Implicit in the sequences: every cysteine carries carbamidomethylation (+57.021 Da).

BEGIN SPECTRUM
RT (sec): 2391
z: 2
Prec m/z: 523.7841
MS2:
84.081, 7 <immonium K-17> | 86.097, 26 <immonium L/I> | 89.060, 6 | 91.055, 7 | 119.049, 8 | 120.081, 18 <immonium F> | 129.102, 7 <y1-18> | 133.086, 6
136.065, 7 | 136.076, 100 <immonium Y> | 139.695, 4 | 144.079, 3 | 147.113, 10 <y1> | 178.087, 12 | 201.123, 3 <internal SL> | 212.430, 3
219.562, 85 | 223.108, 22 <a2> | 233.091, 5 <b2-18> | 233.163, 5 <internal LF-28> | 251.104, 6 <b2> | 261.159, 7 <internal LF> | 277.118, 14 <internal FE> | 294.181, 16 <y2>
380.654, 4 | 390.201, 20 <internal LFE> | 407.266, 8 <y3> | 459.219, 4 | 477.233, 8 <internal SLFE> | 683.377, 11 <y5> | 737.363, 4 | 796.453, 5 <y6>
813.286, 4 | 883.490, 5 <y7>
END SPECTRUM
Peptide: YSLFELFK
Match confidence: very strong
Calculated monoisotopic mass: 1045.5484 Da | Precursor mass error: +5.0 ppm | Intensity explained: 66% | Bond coverage: 6 of 7 | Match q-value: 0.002 | Precursor neutral mass: 1045.554 Da

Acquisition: The sample originates from Plasmodium falciparum 3D7. The study identifies interaction partners of Plasmodium falciparum Cullin-2 by anti-HA immunoprecipitation and mass spectrometry. Parasites expressing HA-tagged Cullin-2 (cDDHA knock-in, kept on trimethoprim) were compared with wild-type parasite control immunoprecipitates in three experiments. Sample details: material: asexual blood-stage parasites (saponin-isolated); genotype: PfCullin-2-cDDHA knock-in (HA-tagged); treatment: bait PfCullin-2-HA; extract: anti-HA immunoprecipitate. Protein digestion was performed with trypsin. These are HCD spectra acquired on Q Exactive HF.